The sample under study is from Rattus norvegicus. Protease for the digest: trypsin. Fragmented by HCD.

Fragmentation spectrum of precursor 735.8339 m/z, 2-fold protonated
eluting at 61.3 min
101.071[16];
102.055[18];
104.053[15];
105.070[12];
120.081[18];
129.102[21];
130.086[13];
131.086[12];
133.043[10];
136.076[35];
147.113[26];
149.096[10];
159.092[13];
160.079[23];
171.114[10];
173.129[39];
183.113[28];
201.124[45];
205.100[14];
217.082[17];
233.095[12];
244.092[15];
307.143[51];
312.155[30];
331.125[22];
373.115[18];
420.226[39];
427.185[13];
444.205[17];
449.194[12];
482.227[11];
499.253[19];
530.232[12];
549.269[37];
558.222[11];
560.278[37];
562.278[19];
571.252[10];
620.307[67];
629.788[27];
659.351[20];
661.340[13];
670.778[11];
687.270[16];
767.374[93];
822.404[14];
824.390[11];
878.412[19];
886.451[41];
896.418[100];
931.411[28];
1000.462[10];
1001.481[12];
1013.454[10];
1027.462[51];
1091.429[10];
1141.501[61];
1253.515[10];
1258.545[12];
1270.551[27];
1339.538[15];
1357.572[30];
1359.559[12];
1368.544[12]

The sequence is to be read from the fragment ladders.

For the precursor at m/z 735.8339 in charge state 2+, the neutral mass is 1469.653 Da.

y ladder as read from the C-terminus, with water plus a proton (19.018) as the base:
y1 147.113: +128.095 = K
y2 307.143: +160.030 = C(+57.02)
y3 420.226: +113.083 = L/I
y4 549.269: +129.043 = E
y5 620.307: +71.038 = A
y6 767.374: +147.067 = F
y7 896.418: +129.044 = E
y8 1027.462: +131.044 = M
y9 1141.501: +114.039 = N
y10 1270.551: +129.050 = E
y11 1357.572: +87.021 = S
Last y ion to MH+: 113.09 = L/I

Take a proton (1.007) as the start and read the b series from the N-terminus:
b2 201.124: +200.117 = tentatively L/I + S, or T + V, order unknown
b4 444.205: +243.081 = tentatively D + Q, or E + N, or G + W, order unknown

Spectrum assigned to LSENMEFAELC[Carbamidomethyl]K (calc. 1469.653 Da). The steps do not tell L from I, so the letters chosen there are not shown by the ladders.

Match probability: 0.99
Annotated peaks: y1 +K 147.113; y2 +C[Carbamidomethyl] 307.143; y3 +L 420.226; y4 +E 549.269; y5 +A 620.307; y6 +F 767.374; y7 +E 896.418; y8 +M 1027.462; y9 +N 1141.501; y9(2+) 571.252; y10 +E 1270.551; y11 +S 1357.572; b2 +LS 201.124; b4 +EN 444.205; y1-H2O 129.102; y1-NH3 130.086; y7-H2O 878.412; y10-NH3 1253.515; y11-NH3(2+) 670.778; b2-H2O 183.113; b3-H2O 312.155; b4-NH3 427.185; b5-NH3 558.222; b6-NH3 687.270; a2 173.129; SE internal 217.082; EN internal 244.092; SEN internal 331.125; immonium E 102.055; immonium M 104.053; immonium F 120.081; immonium C(cam) 133.043